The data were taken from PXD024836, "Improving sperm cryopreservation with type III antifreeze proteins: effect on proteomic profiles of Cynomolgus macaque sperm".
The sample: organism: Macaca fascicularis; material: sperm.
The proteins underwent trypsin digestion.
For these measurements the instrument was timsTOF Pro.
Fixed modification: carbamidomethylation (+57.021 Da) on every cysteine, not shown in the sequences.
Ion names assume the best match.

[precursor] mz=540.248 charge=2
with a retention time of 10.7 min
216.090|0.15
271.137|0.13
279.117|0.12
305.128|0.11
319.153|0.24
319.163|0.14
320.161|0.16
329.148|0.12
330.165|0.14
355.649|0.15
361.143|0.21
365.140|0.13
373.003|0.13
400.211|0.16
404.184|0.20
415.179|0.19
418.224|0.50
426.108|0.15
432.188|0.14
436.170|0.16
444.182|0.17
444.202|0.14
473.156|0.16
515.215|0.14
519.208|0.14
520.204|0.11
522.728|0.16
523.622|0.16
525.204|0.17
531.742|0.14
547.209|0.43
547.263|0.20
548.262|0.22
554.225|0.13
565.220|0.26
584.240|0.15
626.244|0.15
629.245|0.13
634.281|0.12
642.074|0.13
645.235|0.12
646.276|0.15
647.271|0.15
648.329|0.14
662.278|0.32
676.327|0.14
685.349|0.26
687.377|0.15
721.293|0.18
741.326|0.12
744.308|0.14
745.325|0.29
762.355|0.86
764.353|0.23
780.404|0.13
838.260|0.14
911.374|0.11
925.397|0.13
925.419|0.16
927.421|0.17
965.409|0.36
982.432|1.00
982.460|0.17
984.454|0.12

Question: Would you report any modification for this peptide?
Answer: The answer is no.

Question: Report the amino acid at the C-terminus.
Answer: Lysine, K.

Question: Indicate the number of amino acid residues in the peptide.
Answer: Residues: 10.

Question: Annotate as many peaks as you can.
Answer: y3 at 319.16; y4 at 418.22; y5 at 547.26; y6 at 648.33; y7 at 762.36; y8 at 925.42; y9 at 982.46; b4 at 432.19; b6 at 662.28; y7-NH3 at 745.33; y9-NH3 at 965.41; b5-H2O at 515.22; b7-NH3 at 744.31; a6 at 634.28; p-NH3++ at 531.74; TEV internal at 330.17

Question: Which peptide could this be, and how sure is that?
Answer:
1. PGYNTEVGDK (confidence 99%)